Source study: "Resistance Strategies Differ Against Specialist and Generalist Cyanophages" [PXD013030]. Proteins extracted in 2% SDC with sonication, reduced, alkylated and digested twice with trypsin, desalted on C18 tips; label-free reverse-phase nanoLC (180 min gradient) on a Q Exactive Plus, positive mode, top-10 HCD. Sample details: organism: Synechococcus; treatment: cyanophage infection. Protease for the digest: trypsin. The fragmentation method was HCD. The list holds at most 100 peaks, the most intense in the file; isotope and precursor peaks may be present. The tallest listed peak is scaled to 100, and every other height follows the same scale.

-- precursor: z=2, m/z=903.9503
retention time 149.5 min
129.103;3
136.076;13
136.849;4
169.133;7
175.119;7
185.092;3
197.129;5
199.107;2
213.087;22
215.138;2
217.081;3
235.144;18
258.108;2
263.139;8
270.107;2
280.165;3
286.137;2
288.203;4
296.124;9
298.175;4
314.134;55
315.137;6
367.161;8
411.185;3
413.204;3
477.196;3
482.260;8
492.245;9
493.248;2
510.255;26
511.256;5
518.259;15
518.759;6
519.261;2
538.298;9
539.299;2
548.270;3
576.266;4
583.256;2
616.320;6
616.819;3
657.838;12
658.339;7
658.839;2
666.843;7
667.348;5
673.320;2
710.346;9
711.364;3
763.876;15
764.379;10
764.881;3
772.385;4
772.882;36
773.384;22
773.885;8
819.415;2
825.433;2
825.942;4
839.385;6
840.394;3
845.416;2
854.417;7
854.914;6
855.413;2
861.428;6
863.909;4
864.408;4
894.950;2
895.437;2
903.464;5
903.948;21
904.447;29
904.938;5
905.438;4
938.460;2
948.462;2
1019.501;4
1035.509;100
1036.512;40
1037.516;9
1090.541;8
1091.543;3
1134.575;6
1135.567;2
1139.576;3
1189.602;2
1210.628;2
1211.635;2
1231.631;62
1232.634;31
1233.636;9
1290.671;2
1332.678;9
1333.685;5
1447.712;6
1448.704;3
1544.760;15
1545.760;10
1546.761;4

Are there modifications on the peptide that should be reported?
No modifications to list.

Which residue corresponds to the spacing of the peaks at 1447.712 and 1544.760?
The interval measures 97.048 and matches proline (P), residue mass 97.053.

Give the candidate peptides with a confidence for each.
1. VYPDTPVPVEGDYSLR (confident)

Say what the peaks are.
175.119 [y1], 288.203 [y2], 538.298 [y4], 710.346 [y6], 839.385 [y7], 938.460 [y8], 1035.509 [y9], 518.259 [y9++], 1134.575 [y10], 1231.631 [y11], 616.320 [y11++], 1332.678 [y12], 666.843 [y12++], 1447.712 [y13], 1544.760 [y14], 772.882 [y14++], 854.417 [y15++], 263.139 [b2], 576.266 [b5], 673.320 [b6], 772.385 [b7], 657.838 [y12-H2O++], 763.876 [y14-H2O++], 845.416 [y15-H2O++], 235.144 [a2], 548.270 [a5], 894.950 [prec-H2O++], 895.437 [prec-NH3++], 903.948 [prec++], 169.133 [int(PV-CO)], 185.092 [int(PD-CO)], 197.129 [int(PV)], 199.107 [int(TP)], 213.087 [int(PD)], 217.081 [int(DT)], 280.165 [int(TPV-H2O)], 286.137 [int(VEG)], 296.124 [int(PDT-H2O)], 298.175 [int(TPV)], 314.134 [int(PDT)], 411.185 [int(PDTP)], 413.204 [int(DTPV)], 477.196 [int(YPDT)], 510.255 [int(PDTPV)], 136.076 [Y immonium], 315.137 [int(PDT) M+1], 511.256 [int(PDTPV) M+1], 518.759 [y9++ M+1], 519.261 [y9++ M+2], 539.299 [y4 M+1], 616.819 [y11++ M+1], 658.339 [y12-H2O++ M+1], 658.839 [y12-H2O++ M+2], 667.348 [y12++ M+1], 764.379 [y14-H2O++ M+1], 764.881 [y14-H2O++ M+2], 773.384 [y14++ M+1], 773.885 [y14++ M+2], 840.394 [y7 M+1], 854.914 [y15++ M+1], 855.413 [y15++ M+2], 904.447 [prec++ M+1], 1036.512 [y9 M+1], 1037.516 [y9 M+2], 1232.634 [y11 M+1], 1233.636 [y11 M+2], 1333.685 [y12 M+1], 1448.704 [y13 M+1], 1545.760 [y14 M+1], 1546.761 [y14 M+2]

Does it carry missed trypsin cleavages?
It has none.